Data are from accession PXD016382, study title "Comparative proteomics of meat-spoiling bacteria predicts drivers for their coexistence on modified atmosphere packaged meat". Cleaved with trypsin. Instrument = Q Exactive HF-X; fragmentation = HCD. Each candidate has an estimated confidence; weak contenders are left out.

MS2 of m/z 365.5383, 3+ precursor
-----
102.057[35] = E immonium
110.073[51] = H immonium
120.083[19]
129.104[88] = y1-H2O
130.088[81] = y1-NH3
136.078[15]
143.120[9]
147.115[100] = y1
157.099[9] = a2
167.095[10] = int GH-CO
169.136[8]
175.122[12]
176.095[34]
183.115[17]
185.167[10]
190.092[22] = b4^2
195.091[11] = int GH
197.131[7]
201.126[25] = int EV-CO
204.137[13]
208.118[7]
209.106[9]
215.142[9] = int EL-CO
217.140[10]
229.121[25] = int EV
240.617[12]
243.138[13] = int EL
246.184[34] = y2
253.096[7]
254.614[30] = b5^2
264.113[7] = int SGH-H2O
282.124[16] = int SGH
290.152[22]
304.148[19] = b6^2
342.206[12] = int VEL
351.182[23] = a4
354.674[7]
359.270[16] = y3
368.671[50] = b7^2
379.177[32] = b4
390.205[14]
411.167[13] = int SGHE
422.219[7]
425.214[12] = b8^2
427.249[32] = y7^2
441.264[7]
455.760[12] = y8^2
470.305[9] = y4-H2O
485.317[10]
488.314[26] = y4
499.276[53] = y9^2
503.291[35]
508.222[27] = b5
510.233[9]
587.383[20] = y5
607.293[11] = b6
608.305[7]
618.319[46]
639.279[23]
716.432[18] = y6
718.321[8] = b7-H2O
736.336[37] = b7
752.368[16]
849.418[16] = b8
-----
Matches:
* PSGHEVELVK: 99%
Chemical formula: C48H79N13O16 | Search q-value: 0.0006 | Measured neutral mass: 1093.593 Da | Termini: one end was not made by the enzyme